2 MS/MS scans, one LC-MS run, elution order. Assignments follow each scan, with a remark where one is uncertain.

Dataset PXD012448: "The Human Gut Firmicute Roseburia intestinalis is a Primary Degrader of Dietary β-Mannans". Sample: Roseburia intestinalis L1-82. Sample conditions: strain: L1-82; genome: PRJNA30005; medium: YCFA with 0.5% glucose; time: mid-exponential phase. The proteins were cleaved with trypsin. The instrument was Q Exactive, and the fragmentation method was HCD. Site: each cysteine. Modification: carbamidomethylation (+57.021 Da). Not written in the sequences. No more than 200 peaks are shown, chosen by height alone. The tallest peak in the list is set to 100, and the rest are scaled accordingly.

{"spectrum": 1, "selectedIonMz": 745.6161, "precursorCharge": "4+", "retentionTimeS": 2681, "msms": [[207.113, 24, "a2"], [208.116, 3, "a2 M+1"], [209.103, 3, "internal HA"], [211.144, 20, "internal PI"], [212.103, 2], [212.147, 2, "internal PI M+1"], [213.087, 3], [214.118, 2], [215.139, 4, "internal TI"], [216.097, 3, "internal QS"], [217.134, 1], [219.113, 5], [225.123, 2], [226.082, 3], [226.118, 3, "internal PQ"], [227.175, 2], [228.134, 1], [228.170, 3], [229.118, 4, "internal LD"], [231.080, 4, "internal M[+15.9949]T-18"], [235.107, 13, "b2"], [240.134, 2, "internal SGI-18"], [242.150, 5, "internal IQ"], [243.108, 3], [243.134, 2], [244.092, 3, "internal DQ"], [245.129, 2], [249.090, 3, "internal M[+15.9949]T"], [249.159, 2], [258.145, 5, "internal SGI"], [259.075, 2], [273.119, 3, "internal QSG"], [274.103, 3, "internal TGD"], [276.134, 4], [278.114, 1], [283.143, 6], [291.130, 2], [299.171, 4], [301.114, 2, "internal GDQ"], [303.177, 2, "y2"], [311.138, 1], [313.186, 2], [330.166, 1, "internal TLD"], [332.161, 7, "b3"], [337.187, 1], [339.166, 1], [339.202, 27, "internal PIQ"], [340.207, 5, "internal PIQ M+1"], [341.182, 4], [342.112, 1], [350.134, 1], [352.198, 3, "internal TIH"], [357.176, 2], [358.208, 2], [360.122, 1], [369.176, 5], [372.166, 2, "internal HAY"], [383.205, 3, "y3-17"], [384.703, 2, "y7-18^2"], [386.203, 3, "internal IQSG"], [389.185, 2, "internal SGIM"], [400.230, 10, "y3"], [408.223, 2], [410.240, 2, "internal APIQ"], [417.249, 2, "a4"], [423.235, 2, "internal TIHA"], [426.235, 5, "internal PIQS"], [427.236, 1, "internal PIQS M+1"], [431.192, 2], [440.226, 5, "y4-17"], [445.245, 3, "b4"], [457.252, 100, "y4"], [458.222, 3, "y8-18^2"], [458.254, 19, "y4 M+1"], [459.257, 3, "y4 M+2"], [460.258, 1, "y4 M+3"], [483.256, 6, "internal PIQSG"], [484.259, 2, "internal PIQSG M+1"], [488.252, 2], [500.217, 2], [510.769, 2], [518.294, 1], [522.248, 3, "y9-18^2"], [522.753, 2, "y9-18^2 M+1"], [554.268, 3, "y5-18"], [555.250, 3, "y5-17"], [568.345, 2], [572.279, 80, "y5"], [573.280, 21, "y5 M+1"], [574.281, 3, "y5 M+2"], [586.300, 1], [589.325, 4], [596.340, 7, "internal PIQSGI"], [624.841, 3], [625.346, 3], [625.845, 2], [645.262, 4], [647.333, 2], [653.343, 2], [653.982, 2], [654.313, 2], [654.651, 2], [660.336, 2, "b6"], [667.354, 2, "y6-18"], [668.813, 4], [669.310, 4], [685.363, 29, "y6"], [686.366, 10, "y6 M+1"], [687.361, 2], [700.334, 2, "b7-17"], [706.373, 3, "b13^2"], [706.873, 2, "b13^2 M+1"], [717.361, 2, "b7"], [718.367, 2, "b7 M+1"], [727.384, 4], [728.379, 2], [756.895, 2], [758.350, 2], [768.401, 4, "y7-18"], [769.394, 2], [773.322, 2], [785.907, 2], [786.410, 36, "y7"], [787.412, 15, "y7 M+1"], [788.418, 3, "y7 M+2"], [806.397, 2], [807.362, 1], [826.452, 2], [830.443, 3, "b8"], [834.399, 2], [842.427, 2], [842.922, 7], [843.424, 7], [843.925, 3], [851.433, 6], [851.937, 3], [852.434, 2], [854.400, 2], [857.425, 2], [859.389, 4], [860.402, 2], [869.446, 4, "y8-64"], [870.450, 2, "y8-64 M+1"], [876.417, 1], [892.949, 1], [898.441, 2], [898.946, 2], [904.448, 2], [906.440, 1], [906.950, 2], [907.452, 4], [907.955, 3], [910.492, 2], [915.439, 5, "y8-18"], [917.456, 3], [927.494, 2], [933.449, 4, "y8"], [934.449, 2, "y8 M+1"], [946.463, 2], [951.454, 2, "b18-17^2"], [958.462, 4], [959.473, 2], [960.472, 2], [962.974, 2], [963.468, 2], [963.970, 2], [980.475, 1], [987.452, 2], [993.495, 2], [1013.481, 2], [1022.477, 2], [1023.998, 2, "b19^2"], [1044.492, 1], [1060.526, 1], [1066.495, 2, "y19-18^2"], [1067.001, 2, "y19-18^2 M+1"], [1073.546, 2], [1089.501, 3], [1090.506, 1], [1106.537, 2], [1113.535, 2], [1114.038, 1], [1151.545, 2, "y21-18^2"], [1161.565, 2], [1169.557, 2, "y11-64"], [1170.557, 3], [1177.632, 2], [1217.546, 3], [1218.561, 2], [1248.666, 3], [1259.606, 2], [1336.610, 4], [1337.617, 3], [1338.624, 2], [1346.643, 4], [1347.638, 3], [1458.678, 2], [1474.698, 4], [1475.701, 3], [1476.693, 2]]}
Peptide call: YAPIQSGIMVTIHAYTGDQM[+15.9949]TLDGPQR
Confidence: 0.60
Runners-up: YAPIQSGIM[+15.9949]VTIHAYTGDQMTLDGPQR [0.35]
Source protein: Glyceraldehyde-3-phosphate dehydrogenase (gap, C7GDN3)

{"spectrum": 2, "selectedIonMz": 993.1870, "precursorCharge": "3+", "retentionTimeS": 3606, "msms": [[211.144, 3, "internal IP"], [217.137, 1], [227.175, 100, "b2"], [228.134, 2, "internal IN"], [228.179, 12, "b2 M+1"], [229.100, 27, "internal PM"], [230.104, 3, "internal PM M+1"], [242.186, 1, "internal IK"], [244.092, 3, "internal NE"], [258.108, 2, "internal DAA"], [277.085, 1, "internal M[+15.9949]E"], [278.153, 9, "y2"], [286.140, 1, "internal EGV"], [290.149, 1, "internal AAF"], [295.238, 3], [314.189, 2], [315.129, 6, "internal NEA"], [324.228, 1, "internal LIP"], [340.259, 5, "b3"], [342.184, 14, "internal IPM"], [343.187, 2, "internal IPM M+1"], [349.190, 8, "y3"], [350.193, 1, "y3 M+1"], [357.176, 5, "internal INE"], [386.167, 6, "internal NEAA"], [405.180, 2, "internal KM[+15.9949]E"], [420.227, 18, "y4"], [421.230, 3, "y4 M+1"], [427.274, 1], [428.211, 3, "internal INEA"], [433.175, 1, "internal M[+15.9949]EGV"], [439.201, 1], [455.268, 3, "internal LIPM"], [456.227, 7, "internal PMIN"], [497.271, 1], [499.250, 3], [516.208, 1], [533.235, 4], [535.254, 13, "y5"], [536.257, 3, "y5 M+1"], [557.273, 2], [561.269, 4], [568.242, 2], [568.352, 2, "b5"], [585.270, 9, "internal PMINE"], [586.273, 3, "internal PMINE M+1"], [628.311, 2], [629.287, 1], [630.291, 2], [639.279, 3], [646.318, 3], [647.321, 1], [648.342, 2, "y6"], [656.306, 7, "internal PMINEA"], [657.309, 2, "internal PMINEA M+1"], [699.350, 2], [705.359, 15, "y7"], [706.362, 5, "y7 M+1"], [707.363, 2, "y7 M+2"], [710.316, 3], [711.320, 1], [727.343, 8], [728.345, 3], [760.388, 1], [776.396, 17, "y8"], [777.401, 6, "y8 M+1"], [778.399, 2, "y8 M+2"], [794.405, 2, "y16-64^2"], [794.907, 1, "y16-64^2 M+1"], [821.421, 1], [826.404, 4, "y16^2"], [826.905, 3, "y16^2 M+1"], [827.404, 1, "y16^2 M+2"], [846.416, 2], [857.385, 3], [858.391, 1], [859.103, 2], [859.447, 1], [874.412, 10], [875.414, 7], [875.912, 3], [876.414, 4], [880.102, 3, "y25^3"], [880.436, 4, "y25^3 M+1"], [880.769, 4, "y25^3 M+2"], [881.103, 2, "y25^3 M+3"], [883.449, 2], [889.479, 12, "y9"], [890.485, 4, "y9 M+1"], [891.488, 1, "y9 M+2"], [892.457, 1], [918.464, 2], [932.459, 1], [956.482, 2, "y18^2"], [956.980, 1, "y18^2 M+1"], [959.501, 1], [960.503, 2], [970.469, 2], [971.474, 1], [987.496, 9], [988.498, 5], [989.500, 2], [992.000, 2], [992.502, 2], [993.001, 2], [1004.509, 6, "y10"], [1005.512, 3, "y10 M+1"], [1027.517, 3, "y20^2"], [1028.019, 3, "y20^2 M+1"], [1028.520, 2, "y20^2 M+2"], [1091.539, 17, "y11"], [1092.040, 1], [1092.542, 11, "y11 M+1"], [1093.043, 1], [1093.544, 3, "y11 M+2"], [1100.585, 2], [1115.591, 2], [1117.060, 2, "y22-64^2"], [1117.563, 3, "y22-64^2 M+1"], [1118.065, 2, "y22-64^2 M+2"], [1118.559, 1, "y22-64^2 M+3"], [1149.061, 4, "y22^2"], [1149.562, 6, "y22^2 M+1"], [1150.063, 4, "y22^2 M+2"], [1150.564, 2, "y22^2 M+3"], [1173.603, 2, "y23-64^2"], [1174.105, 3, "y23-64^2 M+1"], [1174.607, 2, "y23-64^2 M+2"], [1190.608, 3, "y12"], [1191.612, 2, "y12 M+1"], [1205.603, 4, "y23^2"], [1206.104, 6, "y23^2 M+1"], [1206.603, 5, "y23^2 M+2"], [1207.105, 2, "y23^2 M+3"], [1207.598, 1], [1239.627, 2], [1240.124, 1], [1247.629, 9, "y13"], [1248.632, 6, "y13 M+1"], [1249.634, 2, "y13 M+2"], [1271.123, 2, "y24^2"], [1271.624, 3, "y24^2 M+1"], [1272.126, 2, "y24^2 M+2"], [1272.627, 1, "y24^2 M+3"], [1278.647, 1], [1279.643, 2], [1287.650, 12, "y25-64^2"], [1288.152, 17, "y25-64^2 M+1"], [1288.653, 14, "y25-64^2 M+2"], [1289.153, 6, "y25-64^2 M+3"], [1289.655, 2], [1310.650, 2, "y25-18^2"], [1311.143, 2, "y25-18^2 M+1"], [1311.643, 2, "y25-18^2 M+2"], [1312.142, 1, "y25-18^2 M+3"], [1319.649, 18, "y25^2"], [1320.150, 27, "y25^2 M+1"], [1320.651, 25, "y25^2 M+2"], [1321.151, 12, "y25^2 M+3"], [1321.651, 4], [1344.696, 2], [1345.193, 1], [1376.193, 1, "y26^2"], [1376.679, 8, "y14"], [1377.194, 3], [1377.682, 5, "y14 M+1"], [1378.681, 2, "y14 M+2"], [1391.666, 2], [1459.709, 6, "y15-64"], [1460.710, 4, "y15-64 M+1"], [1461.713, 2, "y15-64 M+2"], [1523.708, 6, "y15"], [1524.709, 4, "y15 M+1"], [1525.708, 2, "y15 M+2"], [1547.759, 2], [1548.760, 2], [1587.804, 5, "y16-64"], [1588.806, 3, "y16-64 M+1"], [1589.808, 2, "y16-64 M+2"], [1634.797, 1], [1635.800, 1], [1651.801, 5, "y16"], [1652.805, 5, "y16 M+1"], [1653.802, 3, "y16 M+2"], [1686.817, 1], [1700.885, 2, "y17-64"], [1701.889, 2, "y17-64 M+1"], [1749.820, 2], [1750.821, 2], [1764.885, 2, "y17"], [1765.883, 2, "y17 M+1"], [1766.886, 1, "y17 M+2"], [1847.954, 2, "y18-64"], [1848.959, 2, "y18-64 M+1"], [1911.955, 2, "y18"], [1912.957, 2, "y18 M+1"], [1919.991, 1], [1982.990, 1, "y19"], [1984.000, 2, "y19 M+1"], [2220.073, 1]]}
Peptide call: ILIPMINEAAFIKM[+15.9949]EGVSDIAGIDAAMK
Confidence: 0.99
Runners-up: -
Modified residues: oxidation on M14
Matched intensity: 81%
Backbone bonds with an ion: 24 of 27
Order not shown by the fragments: N7-E8, M27-K28